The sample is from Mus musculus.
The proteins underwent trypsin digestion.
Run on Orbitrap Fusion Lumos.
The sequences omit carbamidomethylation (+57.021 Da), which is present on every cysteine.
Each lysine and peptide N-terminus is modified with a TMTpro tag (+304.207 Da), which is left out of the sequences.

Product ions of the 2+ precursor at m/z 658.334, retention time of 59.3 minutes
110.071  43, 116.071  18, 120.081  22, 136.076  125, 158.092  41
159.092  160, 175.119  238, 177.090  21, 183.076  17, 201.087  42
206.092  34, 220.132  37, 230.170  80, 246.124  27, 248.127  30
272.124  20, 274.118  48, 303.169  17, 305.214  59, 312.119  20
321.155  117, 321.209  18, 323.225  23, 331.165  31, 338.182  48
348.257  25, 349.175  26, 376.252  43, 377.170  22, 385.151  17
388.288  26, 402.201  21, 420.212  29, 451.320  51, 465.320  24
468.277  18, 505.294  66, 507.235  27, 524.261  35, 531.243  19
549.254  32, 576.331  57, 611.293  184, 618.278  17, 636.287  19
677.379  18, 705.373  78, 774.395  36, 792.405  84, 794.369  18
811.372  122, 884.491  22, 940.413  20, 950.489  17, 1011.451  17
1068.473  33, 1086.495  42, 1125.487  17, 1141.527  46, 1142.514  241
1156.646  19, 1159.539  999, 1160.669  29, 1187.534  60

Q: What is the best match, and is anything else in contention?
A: AEAESWYR 99%

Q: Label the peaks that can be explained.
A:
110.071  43 ?, 116.071  18 ?, 120.081  22 ?, 136.076  125 Imm-Y, 158.092  41 y1-NH3
159.092  160 Imm-W, 175.119  238 y1, 177.090  21 ?, 183.076  17 ?, 201.087  42 ?
206.092  34 ?, 220.132  37 ?, 230.170  80 ?, 246.124  27 ?, 248.127  30 ?
272.124  20 ?, 274.118  48 ?, 303.169  17 ?, 305.214  59 whole tag, 312.119  20 ?
321.155  117 y2-NH3, 321.209  18 ?, 323.225  23 ?, 331.165  31 ?, 338.182  48 y2
348.257  25 a1, 349.175  26 ?, 376.252  43 b1, 377.170  22 ?, 385.151  17 ?
388.288  26 ?, 402.201  21 ?, 420.212  29 ?, 451.320  51 ?, 465.320  24 ?
468.277  18 ?, 505.294  66 b2, 507.235  27 y3-NH3, 524.261  35 y3, 531.243  19 ?
549.254  32 ?, 576.331  57 b3, 611.293  184 y4, 618.278  17 ?, 636.287  19 ?
677.379  18 a4, 705.373  78 b4, 774.395  36 b5-H2O, 792.405  84 b5, 794.369  18 ?
811.372  122 y6, 884.491  22 ?, 940.413  20 y7, 950.489  17 ?, 1011.451  17 ?
1068.473  33 ?, 1086.495  42 ?, 1125.487  17 ?, 1141.527  46 ?, 1142.514  241 ?
1156.646  19 ?, 1159.539  999 ?, 1160.669  29 ?, 1187.534  60 ?

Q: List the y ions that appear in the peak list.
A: y1, y2, y3, y4, y6 and y7.

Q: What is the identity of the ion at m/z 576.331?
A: m/z 576.331 = b3; the first 3 residues (AEA), charge 1+.

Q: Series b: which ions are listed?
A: b1, b2, b3, b4 and b5.